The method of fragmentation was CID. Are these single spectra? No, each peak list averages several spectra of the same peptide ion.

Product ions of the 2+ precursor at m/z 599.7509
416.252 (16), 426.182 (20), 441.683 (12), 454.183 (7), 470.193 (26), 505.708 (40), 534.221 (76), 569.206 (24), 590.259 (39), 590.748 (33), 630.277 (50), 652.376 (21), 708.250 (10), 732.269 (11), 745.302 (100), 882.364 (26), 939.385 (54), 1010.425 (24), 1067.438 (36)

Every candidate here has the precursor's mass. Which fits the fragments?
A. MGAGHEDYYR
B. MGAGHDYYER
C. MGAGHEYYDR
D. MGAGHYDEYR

The answer is MGAGHDYYER, option B. b and y ions matched: 10 for A, 13 for B, 10 for C and 11 for D.

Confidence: 0.99
Peak annotations: 745.302 is y5, 534.221 is y9^2+, 939.385 is y7, 630.277 is y4, 505.708 is y8^2+, 1067.438 is y9, 590.748 is prec-H2O^2+, 882.364 is y6, 470.193 is y7^2+, 569.206 is b6, 1010.425 is y8, 426.182 is a5, 441.683 is y6^2+, 732.269 is b7, 454.183 is b5